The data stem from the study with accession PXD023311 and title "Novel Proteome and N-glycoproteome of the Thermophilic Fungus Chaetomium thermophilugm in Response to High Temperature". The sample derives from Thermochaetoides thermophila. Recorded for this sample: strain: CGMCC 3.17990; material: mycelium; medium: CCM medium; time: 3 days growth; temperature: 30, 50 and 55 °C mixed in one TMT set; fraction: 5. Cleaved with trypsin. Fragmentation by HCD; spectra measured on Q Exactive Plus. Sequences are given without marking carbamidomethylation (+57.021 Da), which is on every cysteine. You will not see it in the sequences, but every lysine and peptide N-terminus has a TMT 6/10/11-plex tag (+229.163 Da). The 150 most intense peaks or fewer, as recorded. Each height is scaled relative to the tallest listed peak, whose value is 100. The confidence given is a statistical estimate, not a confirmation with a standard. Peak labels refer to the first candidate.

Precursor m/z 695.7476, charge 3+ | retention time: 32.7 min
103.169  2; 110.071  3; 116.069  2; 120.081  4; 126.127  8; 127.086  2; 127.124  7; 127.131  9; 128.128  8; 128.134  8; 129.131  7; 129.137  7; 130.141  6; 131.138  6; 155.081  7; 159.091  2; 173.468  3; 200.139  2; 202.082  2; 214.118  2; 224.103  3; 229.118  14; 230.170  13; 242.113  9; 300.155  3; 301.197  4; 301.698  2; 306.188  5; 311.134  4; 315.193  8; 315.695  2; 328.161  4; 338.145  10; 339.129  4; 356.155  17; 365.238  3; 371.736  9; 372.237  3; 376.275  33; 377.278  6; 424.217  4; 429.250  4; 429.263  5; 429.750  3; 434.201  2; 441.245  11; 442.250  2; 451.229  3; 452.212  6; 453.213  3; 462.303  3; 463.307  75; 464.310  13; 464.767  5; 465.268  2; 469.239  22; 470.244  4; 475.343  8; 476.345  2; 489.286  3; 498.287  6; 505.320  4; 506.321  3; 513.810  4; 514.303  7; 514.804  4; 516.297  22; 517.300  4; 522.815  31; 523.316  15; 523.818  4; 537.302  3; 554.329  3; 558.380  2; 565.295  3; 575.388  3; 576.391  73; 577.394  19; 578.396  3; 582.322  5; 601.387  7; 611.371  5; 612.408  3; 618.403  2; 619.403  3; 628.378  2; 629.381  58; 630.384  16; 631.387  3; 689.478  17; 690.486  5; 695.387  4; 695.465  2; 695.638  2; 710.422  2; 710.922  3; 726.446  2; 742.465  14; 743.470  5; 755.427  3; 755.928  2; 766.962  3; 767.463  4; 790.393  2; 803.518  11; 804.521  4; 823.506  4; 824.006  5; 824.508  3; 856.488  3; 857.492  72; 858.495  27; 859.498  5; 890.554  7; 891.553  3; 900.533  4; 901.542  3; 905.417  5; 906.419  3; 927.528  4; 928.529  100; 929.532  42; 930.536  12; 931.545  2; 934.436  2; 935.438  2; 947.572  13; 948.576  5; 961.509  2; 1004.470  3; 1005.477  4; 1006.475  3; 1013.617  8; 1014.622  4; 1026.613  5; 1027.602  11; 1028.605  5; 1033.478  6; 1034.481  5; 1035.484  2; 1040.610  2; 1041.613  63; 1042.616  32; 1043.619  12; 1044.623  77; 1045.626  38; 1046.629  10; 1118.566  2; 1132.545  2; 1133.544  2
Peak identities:
y1	376.275
y2	463.307
y3	576.391
y4	689.478
y5	803.518
y6	890.554
y7	947.572
y8	1044.623
y8++	522.815
b2	429.263
b3	516.297
b4	629.381
b5	742.465
b6	857.492
b7	928.529
b8	1041.613
y3-H2O	558.380
y8-H2O	1026.613
y8-NH3	1027.602
y8-H2O++	513.810
y8-NH3++	514.303
b3-H2O	498.287
b4-H2O	611.371
a4	601.387
a7	900.533
a8	1013.617
int PG-CO	127.086
int PG	155.081
int SN	202.082
int PGS-H2O	224.103
int ID	229.118
int PGS	242.113
int IDA	300.155
int PGSN	356.155
int PGSNL	469.239
int PGSNLL	582.322
intact tag	230.170
tag reporter	126.127
tag reporter	127.124
tag reporter	127.131
tag reporter	128.128
tag reporter	128.134
tag reporter	129.131
tag reporter	129.137
tag reporter	130.141
tag reporter	131.138
y1 13C	377.278
y2 13C	464.310
int PGSNL 13C	470.244
y8-NH3++ 13C	514.804
b3 13C	517.300
y8++ 13C	523.316
y8++ 13C2	523.818
y3 13C	577.394
y3 13C2	578.396
b4 13C	630.384
b4 13C2	631.387
y4 13C	690.486
b5 13C	743.470
y5 13C	804.521
b6 13C	858.495
b6 13C2	859.498
y6 13C	891.553
a7 13C	901.542
b7 13C	929.532
b7 13C2	930.536
b7 13C3	931.545
y7 13C	948.576
a8 13C	1014.622
y8-NH3 13C	1028.605
b8 13C	1042.616
b8 13C2	1043.619
y8 13C	1045.626
y8 13C2	1046.629
Candidates:
* AQSIIDALPGSNLLSK	0.99
PTMs: only the fixed ones
Formula: C87[13C]8H163N21[15N]2O28
Monoisotopic mass: 2084.2247 Da
From protein: ATP synthase subunit 4 (CTHT_0003360, G0RZL3)
Protein positions: 51-66
Protein's organism: Chaetomium thermophilum
Measured neutral mass: 2084.221 Da